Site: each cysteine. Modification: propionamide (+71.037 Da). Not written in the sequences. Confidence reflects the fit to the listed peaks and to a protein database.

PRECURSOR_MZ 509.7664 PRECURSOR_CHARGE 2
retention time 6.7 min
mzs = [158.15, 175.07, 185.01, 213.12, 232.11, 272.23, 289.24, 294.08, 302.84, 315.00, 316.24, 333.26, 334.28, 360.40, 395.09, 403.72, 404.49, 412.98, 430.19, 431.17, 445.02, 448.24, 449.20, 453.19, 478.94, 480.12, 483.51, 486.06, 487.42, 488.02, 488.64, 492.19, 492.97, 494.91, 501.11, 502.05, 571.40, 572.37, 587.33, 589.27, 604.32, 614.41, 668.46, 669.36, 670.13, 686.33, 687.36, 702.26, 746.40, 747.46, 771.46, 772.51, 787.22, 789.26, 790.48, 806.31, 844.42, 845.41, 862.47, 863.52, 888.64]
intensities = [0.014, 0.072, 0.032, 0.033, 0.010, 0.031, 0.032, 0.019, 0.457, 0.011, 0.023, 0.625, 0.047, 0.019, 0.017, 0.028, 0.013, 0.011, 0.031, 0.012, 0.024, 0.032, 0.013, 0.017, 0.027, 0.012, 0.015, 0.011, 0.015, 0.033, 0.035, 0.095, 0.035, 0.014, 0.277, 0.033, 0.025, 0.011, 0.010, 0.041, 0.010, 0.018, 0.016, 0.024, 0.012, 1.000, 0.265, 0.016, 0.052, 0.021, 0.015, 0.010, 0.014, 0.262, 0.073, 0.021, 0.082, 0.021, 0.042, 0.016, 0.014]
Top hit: LVSDRDTGR
Confidence in the match: very high, 99%
Monoisotopic mass: 1017.5203 Da
Precursor mass error: -2.0 ppm
Share of listed intensity explained: 71%
Cleavages seen: 5 of 8
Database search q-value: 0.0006
Protein match: RNA-binding protein (Defa_01700, A0ABQ0E4P3)
Taxon: Desulfovibrio falkowii
Peak annotations: 175.07 is y1 +R; 333.26 is y3 +TG; 448.24 is y4 +D; 302.84 is y5^2+ +R; 806.31 is y7 +SD; 403.72 is y7^2+; 213.12 is b2 +LV; 571.40 is b5 +SDR; 686.33 is b6 +D; 844.42 is b8 +TG; 316.24 is y3-NH3; 430.19 is y4-H2O; 789.26 is y7-NH3; 669.36 is b6-NH3; 272.23 is a3; 449.20 is y4 M+1; 572.37 is b5 M+1; 687.36 is b6 M+1; 845.41 is b8 M+1

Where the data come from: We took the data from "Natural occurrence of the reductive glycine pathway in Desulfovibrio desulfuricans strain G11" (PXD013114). Material from Desulfovibrio falkowii was analysed. Tests whether Desulfovibrio desulfuricans strain G11 fixes CO2 through the reductive glycine pathway. Label-free proteomes of cells grown autotrophically (H2/CO2/sulphate) were compared with cells grown heterotrophically with added acetate (acetate/H2/CO2/sulphate), in biological replicates; only two heterotrophic runs are in this set. Conditions of this sample: strain: G11 (DSM 7057); material: cells; medium: heterotrophic (acetate/H2/CO2/sulphate); time: late exponential phase. Digestion: trypsin. Instrument and fragmentation method: LTQ Orbitrap, CID. Fragment tolerance: 0.5 m/z.